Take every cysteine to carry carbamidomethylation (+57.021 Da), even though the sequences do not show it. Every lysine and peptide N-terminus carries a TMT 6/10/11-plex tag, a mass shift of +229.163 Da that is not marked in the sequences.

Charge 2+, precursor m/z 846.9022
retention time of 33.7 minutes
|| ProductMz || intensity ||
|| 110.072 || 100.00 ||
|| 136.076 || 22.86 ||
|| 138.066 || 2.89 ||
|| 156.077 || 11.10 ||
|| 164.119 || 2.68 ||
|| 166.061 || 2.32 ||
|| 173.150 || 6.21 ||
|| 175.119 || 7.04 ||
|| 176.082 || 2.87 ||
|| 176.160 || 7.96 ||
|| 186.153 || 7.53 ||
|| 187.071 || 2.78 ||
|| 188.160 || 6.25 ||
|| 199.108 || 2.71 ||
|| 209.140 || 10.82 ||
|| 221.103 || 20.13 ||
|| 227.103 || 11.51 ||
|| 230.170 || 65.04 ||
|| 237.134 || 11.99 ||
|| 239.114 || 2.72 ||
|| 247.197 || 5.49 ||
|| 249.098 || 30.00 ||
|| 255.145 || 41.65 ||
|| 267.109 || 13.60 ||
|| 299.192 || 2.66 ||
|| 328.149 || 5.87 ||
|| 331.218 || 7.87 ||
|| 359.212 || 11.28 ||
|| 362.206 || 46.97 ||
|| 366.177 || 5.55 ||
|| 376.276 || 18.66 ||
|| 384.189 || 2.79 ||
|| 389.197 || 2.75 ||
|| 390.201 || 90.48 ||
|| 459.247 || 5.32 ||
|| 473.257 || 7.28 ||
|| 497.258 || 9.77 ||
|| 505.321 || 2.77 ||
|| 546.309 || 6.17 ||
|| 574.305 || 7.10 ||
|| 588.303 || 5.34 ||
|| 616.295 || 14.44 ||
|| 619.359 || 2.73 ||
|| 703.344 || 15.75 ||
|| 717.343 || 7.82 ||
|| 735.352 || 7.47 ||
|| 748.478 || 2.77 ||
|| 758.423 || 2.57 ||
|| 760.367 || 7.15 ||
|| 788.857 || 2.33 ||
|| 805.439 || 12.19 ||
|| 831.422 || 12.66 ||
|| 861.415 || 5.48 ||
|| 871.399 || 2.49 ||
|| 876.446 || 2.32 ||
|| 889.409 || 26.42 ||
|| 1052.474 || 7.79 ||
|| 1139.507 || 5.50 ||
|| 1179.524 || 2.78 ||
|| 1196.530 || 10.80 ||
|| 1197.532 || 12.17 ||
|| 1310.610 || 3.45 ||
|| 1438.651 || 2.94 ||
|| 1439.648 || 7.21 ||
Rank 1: ENTEGEYSGIEHV
Conf.: 0.99
Other possibilities: -
PTMs: only the fixed ones
Chemical formula: C69[13C]4H110N17[15N]O28
Calculated mass: 1691.7841 Da
Precursor error: +3.4 ppm
Backbone bonds with an ion: 11 of 12
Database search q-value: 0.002
Neutral mass: 1691.790 Da
Assigned peaks: 110.072 (immonium H) | 136.076 (immonium Y) | 230.170 (cleaved tag) | 237.134 (y2-H2O) | 255.145 (y2) | 331.218 (a1) | 359.212 (b1) | 366.177 (y3-H2O) | 384.189 (y3) | 473.257 (b2) | 546.309 (a3) | 574.305 (b3) | 703.344 (b4) | 760.367 (b5) | 861.415 (a6) | 871.399 (b6-H2O) | 889.409 (b6) | 1052.474 (b7) | 1139.507 (b8) | 1196.530 (b9) | 1197.532 (b9 M+1) | 1438.651 (b11)

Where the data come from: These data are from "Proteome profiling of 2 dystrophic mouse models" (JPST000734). Organism(s): Mus musculus. The sample: strain: C57BL/6 background; material: tibialis anterior muscle; health: mixed: healthy and Duchenne muscular dystrophy models; time: 80 weeks of age; multiplexed genotypes: wild type, mdx, mdx52 (3 mice each); fraction: IEF fraction 20. Digest: trypsin. Instrument used: Q Exactive. Fragmentation used: HCD.